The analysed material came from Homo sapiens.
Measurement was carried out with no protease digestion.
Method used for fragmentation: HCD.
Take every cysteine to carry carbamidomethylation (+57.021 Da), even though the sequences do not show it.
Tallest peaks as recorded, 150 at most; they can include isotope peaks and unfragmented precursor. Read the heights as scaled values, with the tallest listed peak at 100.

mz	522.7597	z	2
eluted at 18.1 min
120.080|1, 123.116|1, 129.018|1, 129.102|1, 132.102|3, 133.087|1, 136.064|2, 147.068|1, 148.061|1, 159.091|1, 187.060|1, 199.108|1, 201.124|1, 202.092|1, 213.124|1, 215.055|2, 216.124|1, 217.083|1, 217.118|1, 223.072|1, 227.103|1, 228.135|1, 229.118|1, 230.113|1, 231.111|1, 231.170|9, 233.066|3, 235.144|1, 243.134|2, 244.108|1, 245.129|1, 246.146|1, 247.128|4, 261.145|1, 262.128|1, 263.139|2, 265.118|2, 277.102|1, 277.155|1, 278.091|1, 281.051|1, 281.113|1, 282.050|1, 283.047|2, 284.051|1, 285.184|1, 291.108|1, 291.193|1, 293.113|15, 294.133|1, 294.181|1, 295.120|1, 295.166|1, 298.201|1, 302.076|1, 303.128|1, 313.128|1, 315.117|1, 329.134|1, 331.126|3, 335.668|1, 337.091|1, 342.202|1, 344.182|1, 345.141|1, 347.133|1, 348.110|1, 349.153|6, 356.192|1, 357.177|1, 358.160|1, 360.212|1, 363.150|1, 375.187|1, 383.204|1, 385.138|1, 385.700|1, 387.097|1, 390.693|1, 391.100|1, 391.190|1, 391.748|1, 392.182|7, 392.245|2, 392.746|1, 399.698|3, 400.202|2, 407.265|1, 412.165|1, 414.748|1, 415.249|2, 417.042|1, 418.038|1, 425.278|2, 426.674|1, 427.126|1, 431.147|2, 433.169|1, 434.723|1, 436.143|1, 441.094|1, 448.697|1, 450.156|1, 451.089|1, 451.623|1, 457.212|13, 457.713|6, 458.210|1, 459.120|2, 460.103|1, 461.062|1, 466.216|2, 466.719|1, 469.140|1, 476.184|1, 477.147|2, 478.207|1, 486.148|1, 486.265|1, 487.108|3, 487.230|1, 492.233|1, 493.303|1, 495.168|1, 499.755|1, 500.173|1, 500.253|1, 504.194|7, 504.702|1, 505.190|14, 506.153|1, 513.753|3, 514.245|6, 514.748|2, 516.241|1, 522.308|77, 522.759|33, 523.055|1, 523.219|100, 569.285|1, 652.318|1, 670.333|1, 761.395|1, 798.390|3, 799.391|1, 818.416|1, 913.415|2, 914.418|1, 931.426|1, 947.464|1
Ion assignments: y1 +L = 132.102, y2 +D = 247.128, y3 +Q = 375.187, y6 +RWT = 818.416, y7 +E = 947.464, b2 +PE = 227.103, b3 +R = 383.204, b4 +W = 569.285, b5 +T = 670.333, b5^2+ = 335.668, b6 +Q = 798.390, b6^2+ = 399.698, b7 +D = 913.415, b7^2+ = 457.212, y2-18 = 229.118, y3-18 = 357.177, y3-17 = 358.160, b5-18 = 652.318, b6-18^2+ = 390.693, b6-17^2+ = 391.190, b7-17^2+ = 448.697, a2 = 199.108, p-18^2+ = 513.753, p-17^2+ = 514.245, p^2+ = 522.759, internal TQD = 345.141, imm(W) = 159.091, b6^2+ 13C = 400.202, b7^2+ 13C = 457.713, b7^2+ 13C2 = 458.210, p-17^2+ 13C = 514.748, b6 13C = 799.391, b7 13C = 914.418
Possible sequences: {"PERWTQDL": "99%"}
Modifications: none
Error: +1.2 ppm
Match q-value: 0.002
Protein match: Beta-glucuronidase (GUSB, P08236)
Measured neutral mass: 1043.505 Da